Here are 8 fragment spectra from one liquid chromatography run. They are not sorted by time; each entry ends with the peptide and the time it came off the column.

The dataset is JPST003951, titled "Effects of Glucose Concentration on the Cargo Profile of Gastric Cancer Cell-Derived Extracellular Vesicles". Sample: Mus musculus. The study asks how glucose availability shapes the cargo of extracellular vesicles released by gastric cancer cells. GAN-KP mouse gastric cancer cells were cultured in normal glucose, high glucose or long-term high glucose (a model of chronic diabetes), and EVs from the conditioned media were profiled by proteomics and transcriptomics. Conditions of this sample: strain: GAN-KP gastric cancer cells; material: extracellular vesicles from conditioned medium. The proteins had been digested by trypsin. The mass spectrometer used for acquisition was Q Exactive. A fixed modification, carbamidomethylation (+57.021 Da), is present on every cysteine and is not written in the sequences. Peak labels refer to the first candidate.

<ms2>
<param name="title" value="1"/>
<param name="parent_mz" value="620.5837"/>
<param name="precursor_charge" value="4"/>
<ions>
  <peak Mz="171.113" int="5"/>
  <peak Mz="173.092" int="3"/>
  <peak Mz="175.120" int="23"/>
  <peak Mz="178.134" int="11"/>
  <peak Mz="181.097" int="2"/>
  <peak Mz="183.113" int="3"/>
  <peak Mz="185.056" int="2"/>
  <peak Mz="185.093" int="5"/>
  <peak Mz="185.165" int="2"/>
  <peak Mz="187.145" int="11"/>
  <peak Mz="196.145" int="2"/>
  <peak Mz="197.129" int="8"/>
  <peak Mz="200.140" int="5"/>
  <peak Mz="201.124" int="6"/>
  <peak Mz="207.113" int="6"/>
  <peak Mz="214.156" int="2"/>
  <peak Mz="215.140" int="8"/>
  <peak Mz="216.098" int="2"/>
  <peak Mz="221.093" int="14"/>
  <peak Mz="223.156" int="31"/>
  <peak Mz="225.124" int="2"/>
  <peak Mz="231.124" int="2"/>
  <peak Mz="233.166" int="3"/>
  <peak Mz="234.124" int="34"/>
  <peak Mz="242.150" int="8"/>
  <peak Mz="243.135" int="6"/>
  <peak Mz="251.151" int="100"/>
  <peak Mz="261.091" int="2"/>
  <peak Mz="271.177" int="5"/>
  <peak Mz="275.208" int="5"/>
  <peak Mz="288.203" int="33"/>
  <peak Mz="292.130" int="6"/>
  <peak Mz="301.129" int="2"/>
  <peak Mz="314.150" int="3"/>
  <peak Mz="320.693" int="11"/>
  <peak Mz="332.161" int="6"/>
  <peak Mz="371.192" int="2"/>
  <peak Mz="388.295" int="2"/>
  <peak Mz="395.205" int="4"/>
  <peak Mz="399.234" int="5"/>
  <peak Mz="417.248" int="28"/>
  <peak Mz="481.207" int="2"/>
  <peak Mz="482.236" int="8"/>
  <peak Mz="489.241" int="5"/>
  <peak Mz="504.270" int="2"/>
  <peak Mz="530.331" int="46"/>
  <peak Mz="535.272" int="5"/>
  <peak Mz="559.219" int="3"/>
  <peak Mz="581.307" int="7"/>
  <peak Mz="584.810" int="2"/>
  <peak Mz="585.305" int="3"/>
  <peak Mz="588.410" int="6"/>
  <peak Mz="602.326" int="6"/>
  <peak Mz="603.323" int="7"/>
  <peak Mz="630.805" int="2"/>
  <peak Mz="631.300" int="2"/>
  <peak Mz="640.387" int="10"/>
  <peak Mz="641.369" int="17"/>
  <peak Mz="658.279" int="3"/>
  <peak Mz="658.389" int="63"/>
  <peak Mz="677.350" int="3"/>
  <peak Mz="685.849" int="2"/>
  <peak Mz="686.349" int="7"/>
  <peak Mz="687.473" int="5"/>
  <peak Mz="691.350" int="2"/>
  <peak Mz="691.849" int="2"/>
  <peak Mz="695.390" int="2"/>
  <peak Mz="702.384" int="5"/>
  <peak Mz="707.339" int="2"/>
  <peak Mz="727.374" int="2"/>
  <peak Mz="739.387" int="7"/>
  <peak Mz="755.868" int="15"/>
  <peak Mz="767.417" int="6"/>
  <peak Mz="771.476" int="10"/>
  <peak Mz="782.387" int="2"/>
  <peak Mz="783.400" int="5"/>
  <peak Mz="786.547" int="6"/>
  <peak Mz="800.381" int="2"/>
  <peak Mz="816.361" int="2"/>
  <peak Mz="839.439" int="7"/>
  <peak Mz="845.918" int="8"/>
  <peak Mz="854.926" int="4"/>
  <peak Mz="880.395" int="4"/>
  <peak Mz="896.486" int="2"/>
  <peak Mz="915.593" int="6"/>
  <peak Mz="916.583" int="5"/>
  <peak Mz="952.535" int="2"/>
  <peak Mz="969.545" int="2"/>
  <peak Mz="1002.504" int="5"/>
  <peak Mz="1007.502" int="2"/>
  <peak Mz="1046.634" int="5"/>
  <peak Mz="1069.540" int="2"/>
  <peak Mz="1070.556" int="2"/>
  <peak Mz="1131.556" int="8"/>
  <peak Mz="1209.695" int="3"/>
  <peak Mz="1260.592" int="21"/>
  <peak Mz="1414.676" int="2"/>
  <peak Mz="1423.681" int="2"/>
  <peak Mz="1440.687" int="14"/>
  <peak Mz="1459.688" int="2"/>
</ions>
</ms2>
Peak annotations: 175.12: y1 +R; 288.20: y2 +L; 417.25: y3 +E; 530.33: y4 +I; 658.39: y5 +Q; 771.48: y6 +I; 251.15: b2 +LH; 695.39: b6; 952.54: b9 +SAV; 691.35: b12^2 +HYE; 755.87: b13^2 +E; 854.93: b15^2 +PT; 271.18: y2-17; 399.23: y3-18; 641.37: y5-17; 320.69: y5-18^2; 845.92: b15-18^2; 223.16: a2; 171.11: AV internal; 183.11: LS-18 internal; 185.09: PS internal; 187.15: TI-28 internal; 197.13: TI-18 internal; 201.12: LS internal; 214.16: IQ-28 internal; 215.14: TI internal; 225.12: IE-18 internal; 242.15: IQ internal; 243.14: IE internal; 301.13: HY internal; 314.15: PSF-18 internal; 332.16: PSF internal; 371.19: QIE internal; 395.21: SAVH internal; 559.22: HYEE internal; 691.85: b12^2+i
Sequence: LHPSFLSAVHYEEPTIQIELR
Confidence: 0.99
Eluted at 52.4 min

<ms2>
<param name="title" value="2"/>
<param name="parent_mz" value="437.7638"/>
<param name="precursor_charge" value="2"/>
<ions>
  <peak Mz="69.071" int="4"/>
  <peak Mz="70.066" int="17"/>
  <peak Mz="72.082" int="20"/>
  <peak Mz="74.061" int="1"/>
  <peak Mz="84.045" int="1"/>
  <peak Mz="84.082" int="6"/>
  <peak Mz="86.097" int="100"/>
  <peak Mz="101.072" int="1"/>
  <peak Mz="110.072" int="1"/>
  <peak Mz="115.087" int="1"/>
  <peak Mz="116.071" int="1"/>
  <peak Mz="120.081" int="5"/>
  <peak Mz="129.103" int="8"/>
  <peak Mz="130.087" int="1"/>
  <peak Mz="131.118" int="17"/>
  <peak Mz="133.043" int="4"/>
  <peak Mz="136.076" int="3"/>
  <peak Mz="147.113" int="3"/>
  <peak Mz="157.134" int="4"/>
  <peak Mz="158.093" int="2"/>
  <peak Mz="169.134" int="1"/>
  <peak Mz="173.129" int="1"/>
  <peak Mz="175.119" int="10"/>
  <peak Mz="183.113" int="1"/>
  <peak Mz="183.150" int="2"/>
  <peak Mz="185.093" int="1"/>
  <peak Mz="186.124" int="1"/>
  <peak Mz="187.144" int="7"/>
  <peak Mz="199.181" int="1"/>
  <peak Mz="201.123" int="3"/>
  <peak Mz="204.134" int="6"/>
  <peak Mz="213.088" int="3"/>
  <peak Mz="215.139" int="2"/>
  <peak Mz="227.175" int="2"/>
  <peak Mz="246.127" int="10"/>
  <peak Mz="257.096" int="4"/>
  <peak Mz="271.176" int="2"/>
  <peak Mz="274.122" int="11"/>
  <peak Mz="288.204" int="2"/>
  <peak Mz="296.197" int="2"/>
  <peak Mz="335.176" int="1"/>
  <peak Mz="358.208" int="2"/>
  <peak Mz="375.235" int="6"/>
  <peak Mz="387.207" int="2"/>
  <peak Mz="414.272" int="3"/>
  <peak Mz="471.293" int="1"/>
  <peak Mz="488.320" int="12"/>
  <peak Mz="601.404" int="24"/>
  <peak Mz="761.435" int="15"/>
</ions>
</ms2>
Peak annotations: 175.12: y1 +R; 288.20: y2 +L; 375.24: y3 +S; 488.32: y4 +L; 601.40: y5 +L; 761.44: y6 +C; 274.12: b2 +IC; 387.21: b3 +L; 158.09: y1-17; 271.18: y2-17; 358.21: y3-17; 471.29: y4-17; 246.13: a2; 173.13: LS-28 internal; 183.11: LS-18 internal; 199.18: LL-28 internal; 201.12: LS internal; 227.18: LL internal; 86.10: imm L/I; 133.04: imm C(cam)
Sequence: ICLLSLR
Confidence: 0.99
Eluted at 40.6 min

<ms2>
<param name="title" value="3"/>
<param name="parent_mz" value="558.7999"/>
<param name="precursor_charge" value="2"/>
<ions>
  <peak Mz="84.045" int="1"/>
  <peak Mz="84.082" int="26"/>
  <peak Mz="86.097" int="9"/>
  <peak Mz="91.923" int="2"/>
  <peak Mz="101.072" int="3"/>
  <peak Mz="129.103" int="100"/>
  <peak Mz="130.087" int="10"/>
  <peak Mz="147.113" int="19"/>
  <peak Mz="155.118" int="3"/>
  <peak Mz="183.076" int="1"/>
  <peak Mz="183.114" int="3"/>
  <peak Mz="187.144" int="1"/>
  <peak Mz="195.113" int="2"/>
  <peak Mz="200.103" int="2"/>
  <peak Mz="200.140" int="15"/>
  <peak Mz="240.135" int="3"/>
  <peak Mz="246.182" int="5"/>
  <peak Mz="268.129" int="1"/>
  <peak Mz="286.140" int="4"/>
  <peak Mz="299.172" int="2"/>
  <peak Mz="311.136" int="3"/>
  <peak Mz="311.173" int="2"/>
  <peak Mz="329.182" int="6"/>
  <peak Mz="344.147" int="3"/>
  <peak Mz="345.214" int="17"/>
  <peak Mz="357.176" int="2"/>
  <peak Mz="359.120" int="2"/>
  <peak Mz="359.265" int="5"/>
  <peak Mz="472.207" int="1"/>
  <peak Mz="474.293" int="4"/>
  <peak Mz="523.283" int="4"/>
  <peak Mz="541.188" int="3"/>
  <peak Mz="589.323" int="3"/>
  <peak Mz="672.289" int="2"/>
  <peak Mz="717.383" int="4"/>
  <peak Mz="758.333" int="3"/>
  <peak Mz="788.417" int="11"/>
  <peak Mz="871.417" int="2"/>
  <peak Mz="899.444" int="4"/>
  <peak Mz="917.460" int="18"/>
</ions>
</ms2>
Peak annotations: 147.11: y1 +K; 246.18: y2 +V; 359.27: y3 +L; 474.29: y4 +D; 589.32: y5 +D; 717.38: y6 +Q; 788.42: y7 +A; 917.46: y8 +E; 523.28: y9^2 +K; 200.14: b2 +AK; 329.18: b3 +E; 758.33: b7; 871.42: b8 +L; 129.10: y1-18; 130.09: y1-17; 899.44: y8-18; 183.11: b2-17; 311.17: b3-18; 200.10: AQ internal; 344.15: DDL internal; 359.12: QDD internal; 472.21: QDDL internal; 84.05: imm E-18; 84.08: imm K-17; 86.10: imm L/I; 101.07: imm Q
Sequence: AKEAQDDLVK
Confidence: 0.99
Eluted at 7.6 min

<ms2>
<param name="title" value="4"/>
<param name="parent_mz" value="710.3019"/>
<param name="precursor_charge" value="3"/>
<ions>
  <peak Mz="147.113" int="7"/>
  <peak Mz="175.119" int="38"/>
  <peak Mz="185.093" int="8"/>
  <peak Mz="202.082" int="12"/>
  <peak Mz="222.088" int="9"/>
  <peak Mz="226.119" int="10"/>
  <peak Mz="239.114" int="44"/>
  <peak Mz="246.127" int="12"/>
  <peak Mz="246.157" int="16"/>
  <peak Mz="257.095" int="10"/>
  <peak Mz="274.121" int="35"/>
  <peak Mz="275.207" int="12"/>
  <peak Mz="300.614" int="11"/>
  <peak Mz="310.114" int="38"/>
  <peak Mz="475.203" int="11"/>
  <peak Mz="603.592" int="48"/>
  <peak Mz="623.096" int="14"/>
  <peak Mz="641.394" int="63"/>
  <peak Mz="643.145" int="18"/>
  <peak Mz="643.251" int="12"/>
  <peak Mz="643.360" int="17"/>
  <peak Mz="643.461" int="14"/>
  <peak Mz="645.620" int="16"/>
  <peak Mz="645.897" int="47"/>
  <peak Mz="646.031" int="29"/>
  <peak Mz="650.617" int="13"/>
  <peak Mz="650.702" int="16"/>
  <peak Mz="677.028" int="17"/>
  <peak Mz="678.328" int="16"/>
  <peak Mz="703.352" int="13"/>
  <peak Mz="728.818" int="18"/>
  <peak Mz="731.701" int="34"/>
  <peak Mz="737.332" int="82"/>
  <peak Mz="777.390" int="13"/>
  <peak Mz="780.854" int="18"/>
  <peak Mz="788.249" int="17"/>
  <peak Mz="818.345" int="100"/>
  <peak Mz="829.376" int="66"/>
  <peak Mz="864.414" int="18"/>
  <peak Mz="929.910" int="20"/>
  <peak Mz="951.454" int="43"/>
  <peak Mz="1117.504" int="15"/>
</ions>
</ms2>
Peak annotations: 147.11: y1 +K; 275.21: y2 +K; 678.33: y5 +CQD; 777.39: y6 +V; 864.41: y7 +S; 951.45: y8 +S; 239.11: b2 +TH; 788.25: b6
Sequence: THNDCCINYSSVCQDKK
Confidence: 0.99
Eluted at 11.6 min

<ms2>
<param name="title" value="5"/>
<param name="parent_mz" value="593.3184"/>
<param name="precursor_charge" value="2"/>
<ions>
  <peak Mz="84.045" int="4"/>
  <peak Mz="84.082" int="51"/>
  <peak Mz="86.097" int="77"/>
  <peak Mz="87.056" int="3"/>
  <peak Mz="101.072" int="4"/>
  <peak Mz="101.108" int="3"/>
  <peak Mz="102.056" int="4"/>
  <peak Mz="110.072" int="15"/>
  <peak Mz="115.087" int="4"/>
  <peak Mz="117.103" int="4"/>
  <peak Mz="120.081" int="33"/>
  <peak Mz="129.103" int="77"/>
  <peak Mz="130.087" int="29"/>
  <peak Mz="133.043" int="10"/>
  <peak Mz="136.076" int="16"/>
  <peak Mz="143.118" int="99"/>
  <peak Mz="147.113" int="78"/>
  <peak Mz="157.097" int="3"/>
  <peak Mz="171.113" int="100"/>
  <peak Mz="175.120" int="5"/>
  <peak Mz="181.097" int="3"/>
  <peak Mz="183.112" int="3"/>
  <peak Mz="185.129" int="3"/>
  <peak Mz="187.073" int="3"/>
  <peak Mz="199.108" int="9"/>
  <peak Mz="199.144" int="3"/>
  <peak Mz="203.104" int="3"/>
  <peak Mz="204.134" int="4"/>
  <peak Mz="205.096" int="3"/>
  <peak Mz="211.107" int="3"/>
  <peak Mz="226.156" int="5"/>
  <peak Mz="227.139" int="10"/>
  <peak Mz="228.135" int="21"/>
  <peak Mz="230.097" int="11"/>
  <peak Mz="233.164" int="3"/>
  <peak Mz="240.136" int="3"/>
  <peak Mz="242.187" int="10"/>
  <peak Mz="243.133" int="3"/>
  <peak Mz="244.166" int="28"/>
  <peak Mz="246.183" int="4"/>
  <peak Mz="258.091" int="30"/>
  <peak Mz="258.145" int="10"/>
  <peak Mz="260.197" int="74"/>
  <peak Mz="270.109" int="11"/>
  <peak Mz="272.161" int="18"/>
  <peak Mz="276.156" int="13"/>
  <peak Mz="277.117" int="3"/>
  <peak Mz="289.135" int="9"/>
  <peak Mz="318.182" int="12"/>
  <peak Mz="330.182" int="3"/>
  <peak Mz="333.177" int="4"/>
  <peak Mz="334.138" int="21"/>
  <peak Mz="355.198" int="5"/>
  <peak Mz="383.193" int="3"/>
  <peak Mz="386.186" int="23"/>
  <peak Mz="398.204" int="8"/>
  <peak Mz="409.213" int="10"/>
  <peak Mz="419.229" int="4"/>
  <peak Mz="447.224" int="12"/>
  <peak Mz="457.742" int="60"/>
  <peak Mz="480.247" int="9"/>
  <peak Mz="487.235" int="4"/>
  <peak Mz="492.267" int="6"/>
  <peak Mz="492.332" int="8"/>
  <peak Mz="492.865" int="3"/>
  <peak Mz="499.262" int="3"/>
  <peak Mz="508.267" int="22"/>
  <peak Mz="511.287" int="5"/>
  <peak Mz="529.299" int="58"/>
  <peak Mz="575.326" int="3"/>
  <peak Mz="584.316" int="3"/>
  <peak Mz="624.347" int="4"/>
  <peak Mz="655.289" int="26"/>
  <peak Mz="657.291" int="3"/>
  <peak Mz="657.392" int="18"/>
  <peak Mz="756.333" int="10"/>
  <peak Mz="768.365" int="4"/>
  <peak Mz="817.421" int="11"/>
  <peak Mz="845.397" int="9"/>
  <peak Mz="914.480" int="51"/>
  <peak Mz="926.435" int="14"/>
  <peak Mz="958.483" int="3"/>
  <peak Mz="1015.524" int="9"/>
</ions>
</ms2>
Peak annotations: 147.11: y1 +K; 260.20: y2 +I; 529.30: y5 +PGD; 657.39: y6 +K; 817.42: y7 +C; 409.21: y7^2; 914.48: y8 +P; 457.74: y8^2; 1015.52: y9 +T; 508.27: y9^2; 171.11: b2 +GI; 272.16: b3 +T; 926.44: b9; 129.10: y1-18; 130.09: y1-17; 242.19: y2-18; 511.29: y5-18; 499.26: y9-18^2; 143.12: a2; 244.17: a3; 584.32: precursor-18^2; 181.10: TP-18 internal; 199.11: TP internal; 226.16: KP internal; 230.10: PC-28 internal; 258.09: PC internal; 270.11: PGD internal; 289.14: CK internal; 383.19: PGDI internal; 386.19: PCK internal; 398.20: KPGD internal; 487.24: TPCK internal; 655.29: PCKPGD internal; 84.08: imm K-17; 86.10: imm L/I; 101.11: imm K; 133.04: imm C(cam)
Sequence: GITPCKPGDIK
Confidence: 0.99
Eluted at 12.5 min

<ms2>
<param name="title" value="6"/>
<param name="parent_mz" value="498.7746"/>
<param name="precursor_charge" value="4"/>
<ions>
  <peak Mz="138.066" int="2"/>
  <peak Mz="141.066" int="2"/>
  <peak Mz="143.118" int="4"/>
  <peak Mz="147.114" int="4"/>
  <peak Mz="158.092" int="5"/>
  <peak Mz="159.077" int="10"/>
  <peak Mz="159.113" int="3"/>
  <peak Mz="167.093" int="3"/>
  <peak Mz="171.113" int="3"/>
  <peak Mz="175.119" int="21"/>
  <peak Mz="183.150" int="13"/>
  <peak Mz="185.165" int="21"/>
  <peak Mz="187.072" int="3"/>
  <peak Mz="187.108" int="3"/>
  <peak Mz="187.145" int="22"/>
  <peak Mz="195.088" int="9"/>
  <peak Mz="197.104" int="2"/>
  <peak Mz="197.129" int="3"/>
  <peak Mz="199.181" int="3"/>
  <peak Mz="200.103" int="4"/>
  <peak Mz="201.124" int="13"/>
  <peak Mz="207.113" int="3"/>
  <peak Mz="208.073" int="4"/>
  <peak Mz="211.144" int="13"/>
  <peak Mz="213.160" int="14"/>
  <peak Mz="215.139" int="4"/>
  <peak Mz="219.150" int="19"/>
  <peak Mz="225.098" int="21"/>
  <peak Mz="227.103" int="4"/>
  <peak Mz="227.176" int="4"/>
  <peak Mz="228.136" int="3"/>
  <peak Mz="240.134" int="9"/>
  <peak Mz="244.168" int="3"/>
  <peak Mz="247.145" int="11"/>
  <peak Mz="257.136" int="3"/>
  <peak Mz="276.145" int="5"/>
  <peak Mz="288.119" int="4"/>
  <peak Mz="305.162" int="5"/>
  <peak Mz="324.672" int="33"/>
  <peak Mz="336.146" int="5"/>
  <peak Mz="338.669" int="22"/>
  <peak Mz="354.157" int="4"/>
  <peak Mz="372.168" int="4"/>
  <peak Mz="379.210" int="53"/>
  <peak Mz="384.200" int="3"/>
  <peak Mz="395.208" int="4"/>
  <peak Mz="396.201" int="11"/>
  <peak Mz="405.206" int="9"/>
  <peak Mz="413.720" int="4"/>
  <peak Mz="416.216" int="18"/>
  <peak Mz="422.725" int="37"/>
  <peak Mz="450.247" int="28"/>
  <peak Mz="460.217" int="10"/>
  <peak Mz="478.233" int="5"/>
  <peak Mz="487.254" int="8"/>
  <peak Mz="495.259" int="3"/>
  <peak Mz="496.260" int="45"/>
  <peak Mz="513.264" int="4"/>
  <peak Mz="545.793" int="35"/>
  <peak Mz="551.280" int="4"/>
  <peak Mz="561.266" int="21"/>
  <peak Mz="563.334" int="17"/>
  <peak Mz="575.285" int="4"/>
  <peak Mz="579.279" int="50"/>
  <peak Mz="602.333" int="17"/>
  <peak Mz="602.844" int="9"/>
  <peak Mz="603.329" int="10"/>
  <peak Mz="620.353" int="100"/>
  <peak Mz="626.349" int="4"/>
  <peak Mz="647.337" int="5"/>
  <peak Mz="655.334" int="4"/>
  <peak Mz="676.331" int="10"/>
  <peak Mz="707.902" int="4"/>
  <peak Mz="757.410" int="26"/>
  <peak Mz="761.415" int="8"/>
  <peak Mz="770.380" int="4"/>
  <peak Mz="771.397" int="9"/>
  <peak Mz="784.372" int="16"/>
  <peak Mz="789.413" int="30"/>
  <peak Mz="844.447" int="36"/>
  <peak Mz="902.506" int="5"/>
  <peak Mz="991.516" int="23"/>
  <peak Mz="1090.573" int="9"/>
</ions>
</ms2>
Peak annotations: 175.12: y1 +R; 450.25: y4 +GAF; 563.33: y5 +L; 620.35: y6 +G; 757.41: y7 +H; 379.21: y7^2; 844.45: y8 +S; 422.73: y8^2; 991.52: y9 +F; 496.26: y9^2; 1090.57: y10 +V; 545.79: y10^2; 602.33: y11^2 +I; 159.08: b2 +TG; 288.12: b3 +E; 416.22: b4 +K; 579.28: b5 +Y; 676.33: b6 +P; 338.67: b6^2; 789.41: b7 +L; 395.21: b7^2; 902.51: b8 +I; 158.09: y1-17; 305.16: y2-17; 603.33: y6-17; 413.72: y8-18^2; 487.25: y9-18^2; 141.07: b2-18; 561.27: b5-18; 551.28: a5; 143.12: GL-28 internal; 167.09: HG-28 internal; 171.11: GL internal; 183.15: PL-28 internal; 185.17: IV-28 internal; 187.07: GE internal; 195.09: HG internal; 197.10: SH-28 internal; 199.18: LI-28 internal; 211.14: PL internal; 213.16: IV internal; 219.15: VF-28 internal; 225.10: SH internal; 227.18: LI internal; 228.14: GLG internal; 247.15: VF internal; 354.16: FSH-18 internal; 372.17: FSH internal; 478.23: GEKY internal
Sequence: TGEKYPLIVFSHGLGAFR
Confidence: 0.99
Eluted at 51.2 min

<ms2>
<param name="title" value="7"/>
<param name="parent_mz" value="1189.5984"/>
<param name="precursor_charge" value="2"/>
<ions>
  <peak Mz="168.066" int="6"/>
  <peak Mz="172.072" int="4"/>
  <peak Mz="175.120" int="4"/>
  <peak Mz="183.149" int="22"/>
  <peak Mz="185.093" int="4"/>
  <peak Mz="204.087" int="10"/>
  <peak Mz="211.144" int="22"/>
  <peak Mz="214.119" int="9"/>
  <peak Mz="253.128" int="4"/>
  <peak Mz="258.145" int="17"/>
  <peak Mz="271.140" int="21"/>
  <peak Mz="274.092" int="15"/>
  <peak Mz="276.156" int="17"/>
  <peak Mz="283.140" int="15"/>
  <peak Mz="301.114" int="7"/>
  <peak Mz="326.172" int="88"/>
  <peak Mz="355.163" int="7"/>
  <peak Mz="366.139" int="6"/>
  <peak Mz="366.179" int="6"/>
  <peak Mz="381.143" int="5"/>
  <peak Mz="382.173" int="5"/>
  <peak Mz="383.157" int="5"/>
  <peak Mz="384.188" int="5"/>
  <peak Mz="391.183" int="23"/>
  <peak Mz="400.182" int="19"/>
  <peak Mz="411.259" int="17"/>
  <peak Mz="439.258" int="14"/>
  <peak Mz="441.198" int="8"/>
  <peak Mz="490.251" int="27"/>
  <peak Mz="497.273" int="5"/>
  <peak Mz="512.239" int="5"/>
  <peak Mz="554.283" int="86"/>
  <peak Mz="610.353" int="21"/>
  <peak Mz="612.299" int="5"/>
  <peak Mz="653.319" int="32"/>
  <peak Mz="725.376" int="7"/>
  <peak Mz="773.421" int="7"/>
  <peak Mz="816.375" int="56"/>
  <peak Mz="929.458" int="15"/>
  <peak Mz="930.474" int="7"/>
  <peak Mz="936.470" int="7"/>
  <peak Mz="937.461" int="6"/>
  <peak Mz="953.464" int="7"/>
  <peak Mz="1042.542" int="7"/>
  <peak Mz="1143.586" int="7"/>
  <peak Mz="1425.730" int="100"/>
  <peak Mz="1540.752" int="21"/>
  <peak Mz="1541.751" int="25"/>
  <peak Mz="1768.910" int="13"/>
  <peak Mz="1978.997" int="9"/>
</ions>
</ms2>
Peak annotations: 276.16: y2 +EK; 391.18: y3 +D; 490.25: y4 +V; 653.32: y5 +Y; 816.38: y6 +Y; 929.46: y7 +I; 1042.54: y8 +L; 1143.59: y9 +T; 1425.73: y12 +PGQ; 1540.75: y13 +D; 1979.00: y17; 214.12: b2 +VN; 271.14: b3 +G; 400.18: b4 +E; 953.46: b9; 258.15: y2-18; 253.13: b3-18; 382.17: b4-18; 383.16: b4-17; 172.07: NG internal; 183.15: PL-28 internal; 211.14: PL internal; 283.14: PGQ internal; 301.11: NGE internal; 326.17: PLD internal; 384.19: PGQT internal; 439.26: PLDL internal; 441.20: DLDP internal; 497.27: PGQTL internal; 554.28: PLDLD internal; 610.35: PGQTLI internal; 1541.75: y13+i
Sequence: VNGEPLDLDPGQTLIYYVDEK
Confidence: 0.99
Eluted at 62.5 min

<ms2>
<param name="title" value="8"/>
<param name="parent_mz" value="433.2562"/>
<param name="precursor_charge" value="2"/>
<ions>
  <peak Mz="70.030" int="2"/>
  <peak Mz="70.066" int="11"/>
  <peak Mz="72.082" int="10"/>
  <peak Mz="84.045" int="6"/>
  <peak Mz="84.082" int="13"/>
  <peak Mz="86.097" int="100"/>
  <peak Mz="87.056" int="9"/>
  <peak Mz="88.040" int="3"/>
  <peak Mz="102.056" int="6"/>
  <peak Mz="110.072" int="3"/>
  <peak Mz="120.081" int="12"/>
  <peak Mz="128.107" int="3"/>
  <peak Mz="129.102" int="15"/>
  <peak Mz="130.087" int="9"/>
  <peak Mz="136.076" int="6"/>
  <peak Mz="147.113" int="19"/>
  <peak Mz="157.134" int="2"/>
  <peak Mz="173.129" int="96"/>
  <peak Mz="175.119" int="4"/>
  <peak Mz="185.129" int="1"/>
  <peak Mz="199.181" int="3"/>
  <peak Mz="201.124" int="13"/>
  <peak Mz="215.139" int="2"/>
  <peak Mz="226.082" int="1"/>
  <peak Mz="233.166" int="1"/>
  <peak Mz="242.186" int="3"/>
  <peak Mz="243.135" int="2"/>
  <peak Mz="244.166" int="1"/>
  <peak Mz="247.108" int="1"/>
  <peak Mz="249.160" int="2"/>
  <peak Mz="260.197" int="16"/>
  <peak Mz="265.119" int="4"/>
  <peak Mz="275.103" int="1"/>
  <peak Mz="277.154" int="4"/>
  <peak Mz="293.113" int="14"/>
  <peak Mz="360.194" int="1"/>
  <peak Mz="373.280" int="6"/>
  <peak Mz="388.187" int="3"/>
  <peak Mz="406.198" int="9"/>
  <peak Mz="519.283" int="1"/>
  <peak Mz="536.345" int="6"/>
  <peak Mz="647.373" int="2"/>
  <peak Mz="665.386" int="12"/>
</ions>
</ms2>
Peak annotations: 147.11: y1 +K; 260.20: y2 +L; 373.28: y3 +L; 536.35: y4 +Y; 665.39: y5 +E; 201.12: b2 +SL; 129.10: y1-18; 130.09: y1-17; 242.19: y2-18; 647.37: y5-18; 173.13: a2; 215.14: LE-28 internal; 243.14: LE internal; 249.16: YL-28 internal; 265.12: EY-28 internal; 275.10: EY-18 internal; 277.15: YL internal; 293.11: EY internal; 388.19: LEY-18 internal; 406.20: LEY internal; 519.28: LEYL internal; 84.05: imm E-18; 84.08: imm K-17; 86.10: imm L/I; 102.06: imm E; 136.08: imm Y
Sequence: SLEYLLK
Confidence: 0.99
Eluted at 34.3 min